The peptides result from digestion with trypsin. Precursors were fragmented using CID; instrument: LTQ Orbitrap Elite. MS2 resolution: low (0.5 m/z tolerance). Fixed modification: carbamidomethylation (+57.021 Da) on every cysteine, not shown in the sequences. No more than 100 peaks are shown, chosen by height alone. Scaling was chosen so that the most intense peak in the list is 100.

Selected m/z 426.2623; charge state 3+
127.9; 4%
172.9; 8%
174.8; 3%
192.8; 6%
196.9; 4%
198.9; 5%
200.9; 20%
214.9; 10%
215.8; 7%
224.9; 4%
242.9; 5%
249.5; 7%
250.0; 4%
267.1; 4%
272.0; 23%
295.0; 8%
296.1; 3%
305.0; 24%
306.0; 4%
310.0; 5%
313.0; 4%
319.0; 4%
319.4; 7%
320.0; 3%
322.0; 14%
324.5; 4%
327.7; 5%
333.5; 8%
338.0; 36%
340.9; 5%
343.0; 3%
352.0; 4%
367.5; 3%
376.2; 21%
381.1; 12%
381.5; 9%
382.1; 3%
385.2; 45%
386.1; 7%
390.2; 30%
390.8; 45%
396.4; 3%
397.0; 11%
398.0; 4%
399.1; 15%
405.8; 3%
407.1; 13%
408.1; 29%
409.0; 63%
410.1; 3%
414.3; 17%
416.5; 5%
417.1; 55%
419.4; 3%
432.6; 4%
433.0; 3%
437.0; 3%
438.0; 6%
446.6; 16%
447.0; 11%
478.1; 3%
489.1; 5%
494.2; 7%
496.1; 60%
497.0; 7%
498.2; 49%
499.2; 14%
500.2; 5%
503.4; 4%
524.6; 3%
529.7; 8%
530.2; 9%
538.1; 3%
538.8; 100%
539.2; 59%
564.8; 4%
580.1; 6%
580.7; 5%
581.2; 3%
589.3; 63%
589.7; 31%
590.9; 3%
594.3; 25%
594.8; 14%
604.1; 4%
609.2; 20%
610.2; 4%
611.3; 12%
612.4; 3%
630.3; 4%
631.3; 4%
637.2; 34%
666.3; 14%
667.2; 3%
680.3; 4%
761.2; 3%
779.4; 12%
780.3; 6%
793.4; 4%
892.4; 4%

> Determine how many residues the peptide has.
11 residues.

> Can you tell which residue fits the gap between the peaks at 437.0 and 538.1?
The match is threonine (T): gap 101.1, residue mass 101.0.

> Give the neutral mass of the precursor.
The neutral mass is 1275.765 Da, from (m/z − 1.00728) × 3.

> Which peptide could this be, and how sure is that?
VTVHTQIILPR [99%]

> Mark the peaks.
172.9 -> a2 | 200.9 -> b2 | 272.0 -> y2 | 333.5 -> b6++ | 381.1 -> b7-H2O++ | 385.2 -> y3 | 386.1 -> y3 isotope | 390.2 -> b7++ | 437.0 -> b4 | 446.6 -> b8++ | 498.2 -> y4 | 499.2 -> y4 isotope | 538.1 -> b5 | 538.8 -> y9++ | 589.3 -> y10++ | 594.3 -> y5-NH3 | 611.3 -> y5 | 612.4 -> y5 isotope | 666.3 -> b6 | 667.2 -> b6 isotope | 779.4 -> b7 | 780.3 -> b7 isotope | 892.4 -> b8

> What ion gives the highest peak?
m/z 538.8 represents y9++, namely the last 9 residues (VHTQIILPR), charge 2+.

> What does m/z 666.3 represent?
Peak m/z 666.3 -> b6: the first 6 residues (VTVHTQ), charge 1+.